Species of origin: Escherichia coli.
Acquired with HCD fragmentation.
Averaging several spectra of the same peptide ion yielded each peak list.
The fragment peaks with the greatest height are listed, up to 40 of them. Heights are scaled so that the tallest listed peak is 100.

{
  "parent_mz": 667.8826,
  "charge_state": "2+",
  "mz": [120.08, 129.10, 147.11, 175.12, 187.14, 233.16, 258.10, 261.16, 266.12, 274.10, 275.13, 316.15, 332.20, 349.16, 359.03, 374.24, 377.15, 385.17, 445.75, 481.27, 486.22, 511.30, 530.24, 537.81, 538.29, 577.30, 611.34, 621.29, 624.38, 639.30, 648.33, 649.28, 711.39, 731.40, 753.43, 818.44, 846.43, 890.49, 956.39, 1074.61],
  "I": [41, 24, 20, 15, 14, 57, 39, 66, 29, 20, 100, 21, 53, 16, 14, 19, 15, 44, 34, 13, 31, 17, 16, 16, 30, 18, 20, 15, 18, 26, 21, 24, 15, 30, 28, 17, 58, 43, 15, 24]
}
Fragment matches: y1+ +K (147.11), y3+ +NL (374.24), y4+ +H (511.30), y5+ +L (624.38), y6+ +E (753.43), y7+ +H (890.49), y7++ (445.75), y9+ +AL (1074.61), y9++ (537.81), y10++ +F (611.34), b2+ +IF (261.16), b3+ +A (332.20), b6+ +LHE (711.39), b8++ +LH (481.27), b9++ +N (538.29), y1-H2O+ (129.10), a2+ (233.16), imm F (120.08)
Candidate: IFALHELHNLK
Conf.: secure, 99%
Intensity explained: 47%; Cleavages seen: 10 of 10; Order taken from the database: none